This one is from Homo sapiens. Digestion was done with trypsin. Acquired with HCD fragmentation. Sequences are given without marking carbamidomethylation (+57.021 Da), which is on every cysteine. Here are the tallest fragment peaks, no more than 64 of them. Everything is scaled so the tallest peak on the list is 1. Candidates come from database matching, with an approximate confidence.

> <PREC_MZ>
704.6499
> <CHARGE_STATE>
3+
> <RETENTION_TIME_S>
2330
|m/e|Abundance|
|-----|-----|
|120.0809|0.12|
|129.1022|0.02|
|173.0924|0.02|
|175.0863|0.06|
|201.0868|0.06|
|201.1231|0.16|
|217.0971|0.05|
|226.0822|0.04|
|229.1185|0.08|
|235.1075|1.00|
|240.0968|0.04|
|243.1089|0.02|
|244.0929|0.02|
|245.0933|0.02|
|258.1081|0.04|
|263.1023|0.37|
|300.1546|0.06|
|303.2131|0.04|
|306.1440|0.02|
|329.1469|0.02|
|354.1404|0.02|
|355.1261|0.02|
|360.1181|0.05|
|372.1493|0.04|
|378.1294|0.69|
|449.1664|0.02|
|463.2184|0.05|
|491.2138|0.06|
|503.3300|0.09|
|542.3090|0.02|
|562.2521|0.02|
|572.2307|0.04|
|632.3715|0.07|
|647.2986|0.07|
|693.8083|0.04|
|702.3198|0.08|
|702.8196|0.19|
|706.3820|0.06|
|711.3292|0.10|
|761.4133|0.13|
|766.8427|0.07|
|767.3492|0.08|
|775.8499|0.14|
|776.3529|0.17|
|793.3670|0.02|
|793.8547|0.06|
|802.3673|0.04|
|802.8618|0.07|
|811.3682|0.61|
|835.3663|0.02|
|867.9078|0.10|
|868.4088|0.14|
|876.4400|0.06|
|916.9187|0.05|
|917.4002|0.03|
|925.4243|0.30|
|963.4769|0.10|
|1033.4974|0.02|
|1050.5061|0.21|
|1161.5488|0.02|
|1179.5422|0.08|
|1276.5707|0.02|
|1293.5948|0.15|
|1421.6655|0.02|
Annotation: 120.0809 is imm(F), 129.1022 is y1-H2O, 173.0924 is internal AE-CO, 201.0868 is internal AE, 201.1231 is internal SL, 226.0822 is internal NE-H2O, 229.1185 is internal DI, 235.1075 is a2, 240.0968 is internal EQ-H2O, 243.1089 is internal QN, 244.0929 is internal NE, 245.0933 is b2-H2O, 258.1081 is internal EQ, 263.1023 is b2, 300.1546 is internal DIA, 303.2131 is y2, 329.1469 is internal AEQ, 354.1404 is internal EQN-H2O, 360.1181 is b3-H2O, 372.1493 is internal EQN, 378.1294 is b3, 463.2184 is a4, 491.2138 is b4, 503.3300 is y4, 562.2521 is b5, 632.3715 is y5, 647.2986 is y11(2+), 702.3198 is y12-H2O(2+), 702.8196 is y12-NH3(2+), 711.3292 is y12(2+), 761.4133 is y6, 766.8427 is y13-H2O(2+), 767.3492 is y13-H2O(2+) M+1, 775.8499 is y13(2+), 776.3529 is y13(2+) M+1, 802.3673 is y14-H2O(2+), 802.8618 is y14-NH3(2+), 811.3682 is y14(2+), 867.9078 is y15(2+), 868.4088 is y15(2+) M+1, 876.4400 is y7, 916.9187 is y16-NH3(2+), 925.4243 is y16(2+), 963.4769 is y8, 1050.5061 is y9, 1179.5422 is y10, 1276.5707 is y11-NH3, 1293.5948 is y11
Top hit: DFDIAEQNESSDEESLRK
Match probability: 0.99
Calculated mass: 2110.9291 Da | Error: -0.6 ppm | Bond coverage: 14 of 17 | Source protein: DnaJ homolog subfamily C member 1 (DNAJC1, Q96KC8) | Protein positions: 470-487 | Protein's organism: Homo sapiens | Precursor neutral mass: 2110.928 Da